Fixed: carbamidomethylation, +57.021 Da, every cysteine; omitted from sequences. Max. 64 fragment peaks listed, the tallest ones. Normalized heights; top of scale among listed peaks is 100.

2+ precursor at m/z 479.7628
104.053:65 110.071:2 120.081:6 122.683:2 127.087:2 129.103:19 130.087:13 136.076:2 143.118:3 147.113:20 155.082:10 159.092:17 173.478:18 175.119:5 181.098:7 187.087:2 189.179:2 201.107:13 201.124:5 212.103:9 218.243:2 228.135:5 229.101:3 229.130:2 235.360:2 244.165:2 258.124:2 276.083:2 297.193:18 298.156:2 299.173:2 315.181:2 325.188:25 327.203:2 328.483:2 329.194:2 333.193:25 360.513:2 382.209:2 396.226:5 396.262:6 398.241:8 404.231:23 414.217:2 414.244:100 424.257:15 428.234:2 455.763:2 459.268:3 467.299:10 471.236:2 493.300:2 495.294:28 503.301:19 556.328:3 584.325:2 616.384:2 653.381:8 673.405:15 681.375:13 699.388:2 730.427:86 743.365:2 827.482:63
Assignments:
M immonium 104.053
internal-PG-CO 127.087
y(1)-H2O 129.103
y(1)-NH3 130.087
y(1) 147.113
internal-PG 155.082
W immonium 159.092
a(2) 201.107
internal-PGG 212.103
internal-GGI 228.135
b(2) 229.101
internal-AW 258.124
y(2)-H2O 315.181
internal-PGGI 325.188
internal-GGIV 327.203
y(2) 333.193
y(3) 404.231
y(8)^2 414.244
internal-PGGIV 424.257
internal-PGGIVA 495.294
y(4) 503.301
y(5) 616.384
y(6) 673.405
y(7) 730.427
y(8) 827.482
Possible sequences:
1. MPGGIVAWK | secure
Modifications: none; Chemical formula: C45H71N11O10S; Theoretical neutral mass: 957.5106 Da; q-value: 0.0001; Protein: Rhodanese-like domain protein (DVU_2752, Q727V2); Protein positions: 155-163; Observed mass: 957.511 Da; Order not fixed by the main ion series: none

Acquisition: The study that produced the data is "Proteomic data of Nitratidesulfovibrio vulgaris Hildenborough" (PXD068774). Species sampled: Nitratidesulfovibrio vulgaris str. Hildenborough. Conditions of this sample: strain: Hildenborough DSM 644; material: whole cell pellet; treatment: no sulfamethoxazole; dose: 0 µM; medium: hydrogen, acetate, sulfate; time: day 31, late stationary phase; extract: tryptic digest of crude extract. The peptides come from proteins digested with trypsin. MS instrument: Orbitrap Fusion | fragmentation: HCD.